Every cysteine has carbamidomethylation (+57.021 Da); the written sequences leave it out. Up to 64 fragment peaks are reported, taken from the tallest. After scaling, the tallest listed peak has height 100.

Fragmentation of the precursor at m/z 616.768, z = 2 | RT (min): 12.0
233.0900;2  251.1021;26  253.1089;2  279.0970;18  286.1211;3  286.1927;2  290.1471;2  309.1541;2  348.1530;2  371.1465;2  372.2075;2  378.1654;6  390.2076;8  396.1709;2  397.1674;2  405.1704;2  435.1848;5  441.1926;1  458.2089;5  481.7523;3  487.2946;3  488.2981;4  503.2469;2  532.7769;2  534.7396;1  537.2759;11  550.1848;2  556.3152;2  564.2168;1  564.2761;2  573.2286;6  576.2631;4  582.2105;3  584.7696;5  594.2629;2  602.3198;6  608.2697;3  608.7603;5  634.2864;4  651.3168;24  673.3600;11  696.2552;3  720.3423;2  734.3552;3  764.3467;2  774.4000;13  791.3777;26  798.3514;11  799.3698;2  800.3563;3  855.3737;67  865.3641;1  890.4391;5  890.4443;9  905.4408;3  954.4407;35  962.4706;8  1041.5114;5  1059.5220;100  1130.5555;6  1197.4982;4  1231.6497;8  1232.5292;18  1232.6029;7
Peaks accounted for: 390.2076: y3 | 537.2759: y4 | 651.3168: y5 | 798.3514: y6 | 855.3737: y7 | 954.4407: y8 | 279.0970: b2 | 378.1654: b3 | 435.1848: b4 | 696.2552: b6 | 634.2864: y5-NH3 | 734.3552: y6-CH4SO | 791.3777: y7-CH4SO | 890.4443: y8-CH4SO | 251.1021: a2 | 584.7696: prec-CH4SO^2 | 1232.5292: prec
Suggested sequence: DYVGM[Oxidation]NFTNR (prob. 99%)
Modified residues: oxidation on M5
Monoisotopic mass: 1231.5292 Da
Bonds covered: 6 of 9
From protein: Uncharacterized protein (Amuc_1412, B2UKW2)
Taxon: Akkermansia muciniphila
Precursor neutral mass: 1231.521 Da
Probable second peptide in the scan: TAPGMTADGIAAR, charge 2, m/z 616.31; its peaks: 487.2946: y5 | 602.3198: y6 | 673.3600: y7 | 905.4408: y9 | 962.4706: y10 | 1059.5220: y11 | 1130.5555: y12

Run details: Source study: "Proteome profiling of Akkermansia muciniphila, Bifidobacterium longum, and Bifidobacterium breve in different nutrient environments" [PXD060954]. Origin (species): Akkermansia muciniphila ATCC BAA-835. Sample details: strain: ATCC BAA-835; treatment: monoculture; medium: BHI base medium; material: cell pellet; time: 24 h. The digestion used trypsin. The mass spectrometer used for acquisition was timsTOF Pro.